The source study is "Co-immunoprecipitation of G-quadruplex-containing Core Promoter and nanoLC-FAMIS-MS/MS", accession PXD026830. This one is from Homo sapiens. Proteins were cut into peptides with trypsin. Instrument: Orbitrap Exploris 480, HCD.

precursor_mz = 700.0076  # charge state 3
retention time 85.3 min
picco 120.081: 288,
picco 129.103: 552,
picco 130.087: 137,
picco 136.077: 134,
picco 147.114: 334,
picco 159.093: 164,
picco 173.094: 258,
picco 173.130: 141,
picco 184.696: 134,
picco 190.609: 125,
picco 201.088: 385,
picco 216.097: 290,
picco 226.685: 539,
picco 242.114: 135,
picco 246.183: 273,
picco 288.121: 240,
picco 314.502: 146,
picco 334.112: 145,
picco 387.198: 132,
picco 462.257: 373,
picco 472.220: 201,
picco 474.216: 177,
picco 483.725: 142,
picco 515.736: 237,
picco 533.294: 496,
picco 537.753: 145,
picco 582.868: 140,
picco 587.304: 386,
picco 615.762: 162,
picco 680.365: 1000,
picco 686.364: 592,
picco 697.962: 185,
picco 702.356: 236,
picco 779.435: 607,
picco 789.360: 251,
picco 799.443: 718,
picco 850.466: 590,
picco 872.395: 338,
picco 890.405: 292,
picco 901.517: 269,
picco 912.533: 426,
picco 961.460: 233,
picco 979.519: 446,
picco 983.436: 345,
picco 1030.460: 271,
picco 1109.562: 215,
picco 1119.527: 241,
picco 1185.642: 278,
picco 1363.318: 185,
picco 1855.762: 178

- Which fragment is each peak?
  y1 at 147.114; y2 at 246.183; y4 at 462.257; y5 at 533.294; y6 at 680.365; y7 at 779.435; y8 at 850.466; y9 at 979.519; b4 at 474.216; b5 at 587.304; b7 at 789.360; b8 at 890.405; b9 at 961.460; b11 at 1119.527; y1-H2O at 129.103; y1-NH3 at 130.087; b8-H2O at 872.395; b9-H2O++ at 472.220; b10-H2O at 1030.460; b10-H2O++ at 515.736; internal TA at 173.094; internal AE at 201.088; internal SAE at 288.121; F immonium at 120.081

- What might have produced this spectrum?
  KANC(cam)IDSTASAEAVFASEVK
Confidence: 99%
Runners-up: none

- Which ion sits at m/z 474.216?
  m/z 474.216 represents b4, namely the first 4 residues (KANC), charge 1+.

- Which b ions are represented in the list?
  b4, b5, b7, b8, b9 and b11.

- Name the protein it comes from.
  rRNA 2'-O-methyltransferase fibrillarin (FBL, P22087), residues 265 to 284.

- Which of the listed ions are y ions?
  y1, y2, y4, y5, y6, y7, y8 and y9.